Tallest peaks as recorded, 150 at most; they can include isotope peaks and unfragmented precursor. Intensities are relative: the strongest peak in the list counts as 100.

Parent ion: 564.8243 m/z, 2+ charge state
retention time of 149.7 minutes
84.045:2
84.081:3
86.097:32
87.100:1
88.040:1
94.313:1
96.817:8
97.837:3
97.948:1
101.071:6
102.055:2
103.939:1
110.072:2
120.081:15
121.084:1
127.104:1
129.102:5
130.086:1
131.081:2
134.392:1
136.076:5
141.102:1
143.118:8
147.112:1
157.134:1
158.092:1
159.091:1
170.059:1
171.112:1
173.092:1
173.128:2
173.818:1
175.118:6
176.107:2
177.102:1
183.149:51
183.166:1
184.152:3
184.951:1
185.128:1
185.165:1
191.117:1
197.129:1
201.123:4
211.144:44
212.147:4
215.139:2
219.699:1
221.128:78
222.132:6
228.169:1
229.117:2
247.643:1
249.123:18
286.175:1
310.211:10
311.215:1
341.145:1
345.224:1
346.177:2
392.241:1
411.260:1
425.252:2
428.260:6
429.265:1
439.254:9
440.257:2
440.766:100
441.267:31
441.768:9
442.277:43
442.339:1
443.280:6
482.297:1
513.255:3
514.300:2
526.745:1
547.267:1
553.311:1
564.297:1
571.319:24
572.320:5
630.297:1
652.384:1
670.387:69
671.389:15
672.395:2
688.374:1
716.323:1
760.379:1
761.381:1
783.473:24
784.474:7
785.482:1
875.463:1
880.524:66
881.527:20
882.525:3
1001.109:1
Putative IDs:
1) TFPLVEPGLR [99%]
Modified residues: none | Calculated mass: 1127.6339 Da | Bond coverage: 8 of 9 | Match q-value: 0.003 | Measured neutral mass: 1127.634 Da | Specificity: one end was not made by the enzyme | Residues whose order the peaks leave open: G8-L9
Peak labels: 84.045 -> imm(E-H2O) | 86.097 -> imm(L/I) | 87.100 -> imm(L/I) isotope | 102.055 -> imm(E) | 120.081 -> imm(F) | 121.084 -> imm(F) isotope | 143.118 -> internal GL-CO | 158.092 -> y1-NH3 | 171.112 -> internal GL | 175.118 -> y1 | 183.149 -> internal PL-CO | 184.152 -> internal PL-CO isotope | 201.123 -> internal VE-CO | 211.144 -> internal PL | 212.147 -> internal PL isotope | 221.128 -> a2 | 222.132 -> a2 isotope | 229.117 -> internal VE | 249.123 -> b2 | 310.211 -> internal PLV | 311.215 -> internal PLV isotope | 345.224 -> y3 | 346.177 -> b3 | 392.241 -> y7++ | 425.252 -> y4-NH3 | 439.254 -> internal PLVE | 440.257 -> internal PLVE isotope | 440.766 -> y8++ | 441.267 -> y8++ isotope | 441.768 -> y8++ 2nd isotope | 442.277 -> y4 | 443.280 -> y4 isotope | 514.300 -> y9++ | 553.311 -> y5-H2O | 571.319 -> y5 | 572.320 -> y5 isotope | 670.387 -> y6 | 671.389 -> y6 isotope | 672.395 -> y6 2nd isotope | 783.473 -> y7 | 784.474 -> y7 isotope | 785.482 -> y7 2nd isotope | 880.524 -> y8 | 881.527 -> y8 isotope | 882.525 -> y8 2nd isotope

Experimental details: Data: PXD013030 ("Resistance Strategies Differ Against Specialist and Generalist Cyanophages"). Sample details: organism: Synechococcus; treatment: uninfected. Peptides were produced with trypsin as the protease. MS/MS on Q Exactive, fragmentation by HCD.